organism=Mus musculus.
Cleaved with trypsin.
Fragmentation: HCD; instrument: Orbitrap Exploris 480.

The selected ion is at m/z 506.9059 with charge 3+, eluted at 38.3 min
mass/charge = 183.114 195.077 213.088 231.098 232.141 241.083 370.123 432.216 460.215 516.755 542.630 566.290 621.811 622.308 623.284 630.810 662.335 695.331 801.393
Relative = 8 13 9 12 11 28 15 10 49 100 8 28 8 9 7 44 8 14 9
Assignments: y2 +GR at 232.141, y4 +AE at 432.216, y8^2+ at 460.215, y9^2+ +L at 516.755, y10^2+ +V at 566.290, y11^2+ +E at 630.810, y12^2+ +E at 695.331, y11-18^2+ at 621.811, b2-18 at 241.083, b3-18 at 370.123, a2 at 231.098, y11-18^2+ isotope at 622.308
Peptide call: EEEVLSREDAEGR
ID confidence: confident, 99%
Other possibilities: n/a
Precursor mass error: +0.1 ppm
Intensity explained: 84%
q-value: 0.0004
Protein: Neurofilament light polypeptide (Nefl, P08551)
Observed mass: 1517.696 Da
Cleavage: one end was not made by the enzyme
Order not shown by the fragments: S6-D9, A10-E11, G12-R13